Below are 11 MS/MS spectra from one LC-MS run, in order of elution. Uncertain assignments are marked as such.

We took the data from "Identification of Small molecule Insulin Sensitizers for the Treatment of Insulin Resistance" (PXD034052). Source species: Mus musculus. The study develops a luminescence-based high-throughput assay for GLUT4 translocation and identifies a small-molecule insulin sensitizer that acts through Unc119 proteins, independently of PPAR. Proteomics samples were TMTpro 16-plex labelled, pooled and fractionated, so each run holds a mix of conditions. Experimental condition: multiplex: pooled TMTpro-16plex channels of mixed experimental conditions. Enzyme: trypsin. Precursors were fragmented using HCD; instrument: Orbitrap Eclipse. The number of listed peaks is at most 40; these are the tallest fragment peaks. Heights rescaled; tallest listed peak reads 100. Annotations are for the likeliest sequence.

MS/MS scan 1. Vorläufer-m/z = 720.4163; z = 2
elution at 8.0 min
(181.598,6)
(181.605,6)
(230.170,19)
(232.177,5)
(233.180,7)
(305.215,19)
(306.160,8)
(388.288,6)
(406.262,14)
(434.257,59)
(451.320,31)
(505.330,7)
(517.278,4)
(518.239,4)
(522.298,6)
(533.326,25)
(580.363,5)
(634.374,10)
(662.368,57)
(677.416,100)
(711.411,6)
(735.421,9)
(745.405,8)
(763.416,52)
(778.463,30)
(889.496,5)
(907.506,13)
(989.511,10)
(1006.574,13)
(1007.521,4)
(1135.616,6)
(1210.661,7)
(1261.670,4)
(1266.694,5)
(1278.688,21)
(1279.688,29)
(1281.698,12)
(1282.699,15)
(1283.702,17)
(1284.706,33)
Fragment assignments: 451.320 y1 +K[+304.2071] | 580.363 y2 +E | 677.416 y3 +P | 778.463 y4 +T | 907.506 y5 +E | 1006.574 y6 +V | 434.257 b1 +[+304.2071]-E | 533.326 b2 +V | 662.368 b3 +E | 763.416 b4 +T | 989.511 b6 +PE | 889.496 y5-H2O | 745.405 b4-H2O | 406.262 a1 | 505.330 a2 | 634.374 a3 | 735.421 a4 | 711.411 parent-H2O^2 | 305.215 whole tag
Candidate sequences:
  [+304.2071]-EVETPEK[+304.2071] | 95%

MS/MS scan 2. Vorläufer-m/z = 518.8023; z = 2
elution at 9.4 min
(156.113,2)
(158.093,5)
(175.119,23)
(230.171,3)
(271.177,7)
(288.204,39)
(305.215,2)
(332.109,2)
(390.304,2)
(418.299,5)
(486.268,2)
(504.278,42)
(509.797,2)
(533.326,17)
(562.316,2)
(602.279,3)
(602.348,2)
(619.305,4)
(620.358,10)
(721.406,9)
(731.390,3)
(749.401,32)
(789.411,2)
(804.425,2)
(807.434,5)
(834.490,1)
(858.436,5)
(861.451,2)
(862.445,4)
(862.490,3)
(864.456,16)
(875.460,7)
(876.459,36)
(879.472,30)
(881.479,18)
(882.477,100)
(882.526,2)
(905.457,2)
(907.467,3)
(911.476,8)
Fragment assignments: none made
Candidate sequences: no confident match

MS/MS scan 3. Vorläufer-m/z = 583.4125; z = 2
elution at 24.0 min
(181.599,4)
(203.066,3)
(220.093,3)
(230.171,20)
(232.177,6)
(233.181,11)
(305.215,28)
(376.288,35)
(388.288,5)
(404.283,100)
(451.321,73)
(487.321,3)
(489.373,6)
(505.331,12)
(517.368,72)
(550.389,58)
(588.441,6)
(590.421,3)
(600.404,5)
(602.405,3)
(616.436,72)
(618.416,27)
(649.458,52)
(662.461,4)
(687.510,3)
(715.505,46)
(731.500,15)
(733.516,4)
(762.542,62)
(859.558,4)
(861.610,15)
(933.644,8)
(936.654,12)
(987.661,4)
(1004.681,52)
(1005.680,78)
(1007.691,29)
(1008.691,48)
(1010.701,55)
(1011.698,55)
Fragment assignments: none made
Candidate sequences: no peptide assigned

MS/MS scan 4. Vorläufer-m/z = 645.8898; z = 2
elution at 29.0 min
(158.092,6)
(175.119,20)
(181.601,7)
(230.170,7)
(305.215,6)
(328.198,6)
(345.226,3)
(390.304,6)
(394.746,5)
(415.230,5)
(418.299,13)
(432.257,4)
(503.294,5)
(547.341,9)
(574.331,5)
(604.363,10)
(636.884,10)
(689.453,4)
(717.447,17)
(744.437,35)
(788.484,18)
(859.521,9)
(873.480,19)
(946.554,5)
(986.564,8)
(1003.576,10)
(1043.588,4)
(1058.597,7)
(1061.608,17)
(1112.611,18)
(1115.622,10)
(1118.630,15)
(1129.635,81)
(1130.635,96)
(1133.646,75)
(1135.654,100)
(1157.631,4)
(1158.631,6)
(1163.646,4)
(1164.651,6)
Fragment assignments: none made
Candidate sequences: not identified

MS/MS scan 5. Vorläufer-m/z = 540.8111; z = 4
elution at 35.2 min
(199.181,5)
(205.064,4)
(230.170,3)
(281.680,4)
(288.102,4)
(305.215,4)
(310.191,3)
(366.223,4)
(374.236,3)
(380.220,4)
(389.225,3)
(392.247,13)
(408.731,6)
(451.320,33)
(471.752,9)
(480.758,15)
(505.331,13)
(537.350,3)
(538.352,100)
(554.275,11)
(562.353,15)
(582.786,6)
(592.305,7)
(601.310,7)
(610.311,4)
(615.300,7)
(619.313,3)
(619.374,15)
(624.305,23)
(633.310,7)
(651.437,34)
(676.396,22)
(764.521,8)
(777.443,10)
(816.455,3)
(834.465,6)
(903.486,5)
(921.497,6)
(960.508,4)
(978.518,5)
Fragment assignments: 451.320 y1 +K[+304.2071] | 538.352 y2 +S | 816.455 y4 +DY | 408.731 y4^2 | 903.486 y5 +S | 960.508 y6 +G | 480.758 y6^2 | 392.247 b1 +[+304.2071]-S | 471.752 y6-H2O^2
Candidate sequences:
  [+304.2071]-SRVQIGVVGGSDYSK[+304.2071] | 35%
  another sequence or form | 65%

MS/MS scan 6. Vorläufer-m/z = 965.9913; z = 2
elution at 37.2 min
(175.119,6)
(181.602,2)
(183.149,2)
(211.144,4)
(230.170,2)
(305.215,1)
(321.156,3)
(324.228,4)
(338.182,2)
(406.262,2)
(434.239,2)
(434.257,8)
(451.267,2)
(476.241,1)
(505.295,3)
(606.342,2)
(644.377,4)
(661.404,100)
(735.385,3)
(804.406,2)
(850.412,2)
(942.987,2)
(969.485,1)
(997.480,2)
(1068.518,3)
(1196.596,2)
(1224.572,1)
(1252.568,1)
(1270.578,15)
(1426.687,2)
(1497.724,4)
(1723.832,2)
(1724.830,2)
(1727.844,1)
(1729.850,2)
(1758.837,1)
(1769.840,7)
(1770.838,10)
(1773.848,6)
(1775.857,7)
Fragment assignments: none made
Candidate sequences: unknown

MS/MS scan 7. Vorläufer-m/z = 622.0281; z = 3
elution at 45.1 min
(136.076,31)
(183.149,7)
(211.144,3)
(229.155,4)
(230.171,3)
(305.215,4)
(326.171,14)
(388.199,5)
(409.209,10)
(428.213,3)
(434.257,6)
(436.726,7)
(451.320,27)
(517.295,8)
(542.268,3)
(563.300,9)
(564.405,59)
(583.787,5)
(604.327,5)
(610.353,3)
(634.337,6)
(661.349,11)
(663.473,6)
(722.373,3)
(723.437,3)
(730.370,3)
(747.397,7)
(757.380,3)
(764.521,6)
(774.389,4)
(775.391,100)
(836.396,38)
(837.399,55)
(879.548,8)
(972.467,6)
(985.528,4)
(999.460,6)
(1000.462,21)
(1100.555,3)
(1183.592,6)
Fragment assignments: none made
Candidate sequences: unknown

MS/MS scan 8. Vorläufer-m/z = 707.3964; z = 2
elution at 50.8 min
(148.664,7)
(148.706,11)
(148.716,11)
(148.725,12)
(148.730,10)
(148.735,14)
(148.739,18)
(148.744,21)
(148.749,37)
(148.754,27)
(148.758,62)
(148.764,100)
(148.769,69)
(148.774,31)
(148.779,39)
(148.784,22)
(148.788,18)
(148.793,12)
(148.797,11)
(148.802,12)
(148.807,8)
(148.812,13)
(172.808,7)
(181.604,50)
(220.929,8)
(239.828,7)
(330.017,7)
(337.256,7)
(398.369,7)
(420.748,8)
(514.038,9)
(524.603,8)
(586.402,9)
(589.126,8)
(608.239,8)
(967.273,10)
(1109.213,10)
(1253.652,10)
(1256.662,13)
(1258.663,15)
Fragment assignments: none made
Candidate sequences: not identified

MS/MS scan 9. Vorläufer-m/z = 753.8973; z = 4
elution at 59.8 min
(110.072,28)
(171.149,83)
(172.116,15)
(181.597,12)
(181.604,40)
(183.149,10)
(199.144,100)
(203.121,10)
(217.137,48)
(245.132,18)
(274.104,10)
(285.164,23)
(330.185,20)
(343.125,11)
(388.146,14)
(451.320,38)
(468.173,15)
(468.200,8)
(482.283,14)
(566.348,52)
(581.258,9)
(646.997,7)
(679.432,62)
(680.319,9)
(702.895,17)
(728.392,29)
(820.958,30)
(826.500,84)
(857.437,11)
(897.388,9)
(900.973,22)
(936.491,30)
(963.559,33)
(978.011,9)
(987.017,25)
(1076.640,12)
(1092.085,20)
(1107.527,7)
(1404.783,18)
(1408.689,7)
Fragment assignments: none made
Candidate sequences: none found

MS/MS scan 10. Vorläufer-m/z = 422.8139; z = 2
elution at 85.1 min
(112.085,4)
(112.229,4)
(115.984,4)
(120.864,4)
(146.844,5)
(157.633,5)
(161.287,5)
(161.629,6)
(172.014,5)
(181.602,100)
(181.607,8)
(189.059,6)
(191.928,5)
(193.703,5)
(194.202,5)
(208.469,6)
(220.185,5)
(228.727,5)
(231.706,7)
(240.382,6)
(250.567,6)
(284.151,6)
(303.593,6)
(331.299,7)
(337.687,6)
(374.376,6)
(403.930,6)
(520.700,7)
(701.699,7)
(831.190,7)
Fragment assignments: none made
Candidate sequences: unassigned

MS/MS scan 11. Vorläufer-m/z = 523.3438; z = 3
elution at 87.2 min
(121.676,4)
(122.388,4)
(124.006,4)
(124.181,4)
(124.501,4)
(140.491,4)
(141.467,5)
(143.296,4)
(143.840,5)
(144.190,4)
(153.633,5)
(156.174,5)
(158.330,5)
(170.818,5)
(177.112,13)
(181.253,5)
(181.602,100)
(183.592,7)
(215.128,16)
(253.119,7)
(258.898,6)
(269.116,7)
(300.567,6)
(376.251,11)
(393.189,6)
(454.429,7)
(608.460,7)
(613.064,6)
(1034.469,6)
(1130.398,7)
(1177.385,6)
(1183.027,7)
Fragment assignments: none made
Candidate sequences: no confident match